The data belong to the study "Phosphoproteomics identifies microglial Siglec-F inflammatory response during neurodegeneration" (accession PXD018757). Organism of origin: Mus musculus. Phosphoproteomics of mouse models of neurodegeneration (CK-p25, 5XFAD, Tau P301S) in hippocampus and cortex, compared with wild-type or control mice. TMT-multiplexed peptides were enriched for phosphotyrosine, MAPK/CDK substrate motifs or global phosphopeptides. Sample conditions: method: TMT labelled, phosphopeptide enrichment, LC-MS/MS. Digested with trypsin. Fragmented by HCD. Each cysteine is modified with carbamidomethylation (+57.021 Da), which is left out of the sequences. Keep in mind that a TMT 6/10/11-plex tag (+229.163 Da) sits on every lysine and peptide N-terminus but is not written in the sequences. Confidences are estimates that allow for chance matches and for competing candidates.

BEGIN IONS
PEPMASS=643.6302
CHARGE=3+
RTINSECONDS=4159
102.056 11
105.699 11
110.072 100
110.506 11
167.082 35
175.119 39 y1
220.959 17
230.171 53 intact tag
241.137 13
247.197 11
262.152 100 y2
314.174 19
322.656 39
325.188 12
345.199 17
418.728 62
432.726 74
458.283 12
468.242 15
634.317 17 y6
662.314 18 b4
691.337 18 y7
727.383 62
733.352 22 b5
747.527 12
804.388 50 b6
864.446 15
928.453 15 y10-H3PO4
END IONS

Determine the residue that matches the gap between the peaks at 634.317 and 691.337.
Between the peaks lies a gap of 57.020, matching glycine (G), for which the residue mass is 57.021.

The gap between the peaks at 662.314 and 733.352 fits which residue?
Measured gap 71.038 versus residue mass 71.037: a match to alanine (A).

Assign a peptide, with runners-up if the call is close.
1. CGQSAAVAS(ph)PGGSIDSR, probability 99%